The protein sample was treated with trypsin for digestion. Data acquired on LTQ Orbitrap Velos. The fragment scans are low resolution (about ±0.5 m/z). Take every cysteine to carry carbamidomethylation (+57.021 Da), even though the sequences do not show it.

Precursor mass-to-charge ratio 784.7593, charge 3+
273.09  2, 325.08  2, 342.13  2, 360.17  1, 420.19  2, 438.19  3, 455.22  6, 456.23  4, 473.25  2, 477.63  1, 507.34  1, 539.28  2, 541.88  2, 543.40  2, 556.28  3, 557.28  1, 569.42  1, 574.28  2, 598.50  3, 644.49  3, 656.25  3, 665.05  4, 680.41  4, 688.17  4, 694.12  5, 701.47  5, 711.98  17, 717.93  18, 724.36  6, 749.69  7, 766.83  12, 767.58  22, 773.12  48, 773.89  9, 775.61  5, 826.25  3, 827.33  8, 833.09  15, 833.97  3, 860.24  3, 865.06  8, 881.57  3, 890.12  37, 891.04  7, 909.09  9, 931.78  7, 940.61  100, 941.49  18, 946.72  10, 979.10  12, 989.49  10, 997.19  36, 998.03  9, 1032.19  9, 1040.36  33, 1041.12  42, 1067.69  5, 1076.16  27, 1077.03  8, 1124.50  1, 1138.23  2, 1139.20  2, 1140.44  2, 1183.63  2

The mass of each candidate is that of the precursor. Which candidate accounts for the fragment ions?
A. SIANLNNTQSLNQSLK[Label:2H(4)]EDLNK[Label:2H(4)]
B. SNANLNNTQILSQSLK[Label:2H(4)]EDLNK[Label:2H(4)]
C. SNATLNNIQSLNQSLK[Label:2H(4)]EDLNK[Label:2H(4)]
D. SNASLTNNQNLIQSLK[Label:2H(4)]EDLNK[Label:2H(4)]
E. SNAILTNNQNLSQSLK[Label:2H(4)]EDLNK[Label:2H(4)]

The answer is D.

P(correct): 0.99
Ion assignments: {"273.09": "b3", "455.22": "b5-H2O", "473.25": "b5", "541.88": "y9²⁺", "556.28": "b6-H2O", "598.50": "y10²⁺", "711.98": "y12²⁺", "717.93": "y19³⁺", "833.09": "y14²⁺", "890.12": "y15²⁺", "940.61": "y16²⁺", "979.10": "b18-H2O²⁺", "997.19": "y17²⁺", "1040.36": "y18²⁺", "1076.16": "y19²⁺"}